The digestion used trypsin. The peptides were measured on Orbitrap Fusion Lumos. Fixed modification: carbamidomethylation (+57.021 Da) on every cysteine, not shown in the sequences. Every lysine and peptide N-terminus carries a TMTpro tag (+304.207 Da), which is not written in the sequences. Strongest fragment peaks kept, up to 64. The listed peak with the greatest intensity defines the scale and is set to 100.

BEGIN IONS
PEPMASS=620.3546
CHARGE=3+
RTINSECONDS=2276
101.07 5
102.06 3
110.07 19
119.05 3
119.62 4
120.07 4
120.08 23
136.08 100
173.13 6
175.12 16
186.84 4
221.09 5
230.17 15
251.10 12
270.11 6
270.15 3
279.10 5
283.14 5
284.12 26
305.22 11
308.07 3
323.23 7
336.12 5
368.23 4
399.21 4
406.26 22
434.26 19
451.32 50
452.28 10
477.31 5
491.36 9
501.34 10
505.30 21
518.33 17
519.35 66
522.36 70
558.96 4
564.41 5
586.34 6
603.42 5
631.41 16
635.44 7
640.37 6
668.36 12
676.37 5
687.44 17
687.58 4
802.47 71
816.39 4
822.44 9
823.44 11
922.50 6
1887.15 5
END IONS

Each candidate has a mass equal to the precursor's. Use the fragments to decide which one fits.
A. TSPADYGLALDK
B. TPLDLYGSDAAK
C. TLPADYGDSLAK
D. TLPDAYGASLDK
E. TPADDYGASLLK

Choose C, TLPADYGDSLAK.

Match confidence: firm
Peak annotations: y(1) 451.32 | y(2) 522.36 | y(3) 635.44 | b(1) 406.26 | b(2) 519.35 | b(4) 687.44 | b(5) 802.47 | b(2)-18 501.34 | a(2) 491.36 | int(YG) 221.09 | int(DY-28) 251.10 | int(DY) 279.10 | int(PAD) 284.12 | int(DYG) 336.12 | imm Y 136.08 | whole tag 305.22